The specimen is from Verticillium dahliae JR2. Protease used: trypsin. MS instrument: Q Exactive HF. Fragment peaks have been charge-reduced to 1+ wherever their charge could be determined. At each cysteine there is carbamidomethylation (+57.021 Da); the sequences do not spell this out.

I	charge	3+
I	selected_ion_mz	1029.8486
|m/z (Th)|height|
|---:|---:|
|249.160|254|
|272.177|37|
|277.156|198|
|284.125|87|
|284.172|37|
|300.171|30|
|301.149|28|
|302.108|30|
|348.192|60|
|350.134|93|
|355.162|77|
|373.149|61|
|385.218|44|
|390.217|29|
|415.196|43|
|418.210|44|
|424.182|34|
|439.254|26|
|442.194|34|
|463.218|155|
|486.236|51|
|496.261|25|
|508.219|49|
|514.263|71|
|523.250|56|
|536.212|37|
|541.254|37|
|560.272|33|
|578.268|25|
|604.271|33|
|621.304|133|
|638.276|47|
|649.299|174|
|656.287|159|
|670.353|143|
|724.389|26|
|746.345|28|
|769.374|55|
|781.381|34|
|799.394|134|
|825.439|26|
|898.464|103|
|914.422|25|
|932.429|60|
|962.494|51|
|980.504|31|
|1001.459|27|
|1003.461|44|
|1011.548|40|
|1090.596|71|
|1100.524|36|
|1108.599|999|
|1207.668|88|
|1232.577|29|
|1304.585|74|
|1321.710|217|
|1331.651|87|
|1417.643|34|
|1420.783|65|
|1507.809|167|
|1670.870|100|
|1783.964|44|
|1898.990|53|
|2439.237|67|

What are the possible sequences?
1) LYADWPADASVDLYSVNVPLVEGVETHK | secure

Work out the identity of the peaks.
249.160 = a2; 277.156 = b2; 284.125 = PAD internal; 284.172 = y2; 301.149 = SVN internal; 348.192 = b3; 350.134 = YAD internal; 355.162 = PADA internal; 373.149 = ADW internal; 385.218 = y3; 439.254 = PLVE internal; 442.194 = PADAS internal; 463.218 = b4; 514.263 = y4; 536.212 = YADW internal; 621.304 = a5; 649.299 = b5; 670.353 = y6; 746.345 = b6; 781.381 = y7-H2O; 799.394 = y7; 898.464 = y8; 1003.461 = b9; 1011.548 = y9; 1090.596 = y10-H2O; 1108.599 = y10; 1207.668 = y11; 1304.585 = b12; 1321.710 = y12; 1420.783 = y13; 1507.809 = y14; 1670.870 = y15; 1783.964 = y16; 1898.990 = y17; 2439.237 = y23

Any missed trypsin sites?
No.

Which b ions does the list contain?
b2, b3, b4, b5, b6, b9 and b12.

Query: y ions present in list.
y2, y3, y4, y6, y7, y8, y9, y10, y11, y12, y13, y14, y15, y16, y17 and y23.